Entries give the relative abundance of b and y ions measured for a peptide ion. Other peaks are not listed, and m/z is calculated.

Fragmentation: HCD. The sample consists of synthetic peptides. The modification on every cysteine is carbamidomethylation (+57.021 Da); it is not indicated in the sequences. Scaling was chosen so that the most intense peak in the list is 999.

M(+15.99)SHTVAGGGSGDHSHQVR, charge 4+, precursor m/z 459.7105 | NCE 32
175.119   150 y1, 382.202   307 y6^2+, 402.246   145 y3, 439.715   121 y7^2+, 468.226   319 y8^2+, 473.181   194 b4,
511.742   435 y9^2+, 539.305   225 y4, 540.253   412 y10^2+, 568.763   446 y11^2+, 572.250   247 b5, 597.274   999 y12^2+,
626.337   275 y5, 632.792   535 y13^2+, 763.396   147 y6

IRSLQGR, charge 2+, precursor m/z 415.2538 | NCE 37
175.119   999 y1, 232.140   120 y2, 270.192   329 b2, 328.198   63 b6^2+, 357.224   176 b3, 358.712   251 y6^2+,
360.199   87 y3, 470.309   267 b4, 560.315   904 y5, 598.367   199 b5, 655.389   136 b6

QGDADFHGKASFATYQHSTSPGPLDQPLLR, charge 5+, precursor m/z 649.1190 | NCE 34
175.119   187 y1, 186.087   29 b2, 249.674   166 y4^2+, 288.203   88 y2, 301.114   27 b3, 343.158   10 b10^3+,
401.287   113 y3, 476.285   101 y8^2+, 487.178   14 b5, 498.340   999 y4, 514.233   11 b10^2+, 553.322   15 y10^2+,
557.749   6 b11^2+, 621.280   16 b17^3+, 626.398   300 y5, 650.291   23 b18^3+, 666.802   10 b13^2+, 712.984   22 b20^3+,
741.425   403 y6, 764.342   35 b22^3+, 798.857   14 b15^2+, 828.327   15 b8, 931.416   12 b17^2+, 951.562   18 y8,
1068.972   12 b20^2+

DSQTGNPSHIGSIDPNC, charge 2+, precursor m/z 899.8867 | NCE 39
179.048   492 y1, 203.066   115 b2, 293.091   715 y2, 331.125   96 b3, 390.144   999 y3, 432.173   103 b4,
489.194   34 b5, 505.171   117 y4, 603.237   74 b6, 700.290   14 b7, 705.287   26 y6, 787.322   29 b8,
875.393   16 y8, 924.381   130 b9, 1012.452   14 y9, 1037.465   57 b10, 1094.486   37 b11, 1099.484   7 y10,
1181.518   33 b12, 1196.536   19 y11, 1294.602   16 b13, 1409.629   41 b14

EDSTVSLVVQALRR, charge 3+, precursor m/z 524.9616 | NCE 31
175.119   42 y1, 245.077   34 b2, 322.204   5 y5^2+, 331.220   2 y2, 332.109   2 b3, 371.738   24 y6^2+,
421.272   67 y7^2+, 477.814   96 y8^2+, 521.330   999 y9^2+, 570.864   442 y10^2+, 621.388   153 y11^2+, 643.400   7 y5,
664.904   307 y12^2+, 722.418   73 y13^2+, 742.468   6 y6, 841.537   2 y7

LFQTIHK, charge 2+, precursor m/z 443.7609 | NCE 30
147.113   594 y1, 261.160   245 b2, 284.172   463 y2, 387.219   334 y6^2+, 498.303   376 y4, 626.362   999 y5,
773.430   554 y6

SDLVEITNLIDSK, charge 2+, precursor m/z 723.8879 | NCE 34
147.113   357 y1, 203.066   167 b2, 234.145   160 y2, 316.150   999 b3, 349.172   244 y3, 415.219   213 b4,
462.256   117 y4, 544.261   183 b5, 575.340   69 y5, 657.345   113 b6, 689.383   154 y6, 790.430   406 y7,
872.436   107 b8, 903.515   368 y8, 1032.557   652 y9, 1131.626   248 y10

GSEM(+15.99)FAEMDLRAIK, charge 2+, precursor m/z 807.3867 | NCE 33
145.061   70 b2, 147.113   290 y1, 260.197   99 y2, 274.103   332 b3, 331.234   75 y3, 421.139   148 b4,
487.335   125 y4, 597.321   72 y10^2+, 600.419   720 y5, 670.839   241 y11^2+, 715.446   256 y6, 846.487   543 y7,
975.529   725 y8, 1046.566   999 y9, 1193.635   764 y10